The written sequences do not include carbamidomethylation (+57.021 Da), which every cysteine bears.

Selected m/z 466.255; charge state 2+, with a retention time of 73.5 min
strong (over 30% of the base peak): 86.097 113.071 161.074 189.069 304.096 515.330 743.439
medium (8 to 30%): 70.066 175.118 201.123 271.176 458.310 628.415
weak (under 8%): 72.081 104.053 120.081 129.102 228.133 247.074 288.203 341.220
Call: (ac)-M(ox)NILNIR (confidence 0.99)
Molecular formula: C39H70N12O12S; Explained intensity: 45%; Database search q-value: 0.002; Taxon: Dreissena polymorpha; Measured neutral mass: 930.495 Da
Matched peaks:
515.330 → y4
86.097 → L/I immonium
304.096 → b2
175.118 → y1
628.415 → y5
271.176 → y2-NH3
104.053 → M immonium
228.133 → int. NI
288.203 → y2
341.220 → int. NIL

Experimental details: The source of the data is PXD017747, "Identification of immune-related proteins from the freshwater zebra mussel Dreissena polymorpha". The sample comes from Dreissena polymorpha. Proteins were subjected to digestion with trypsin. MS instrument: Q Exactive HF.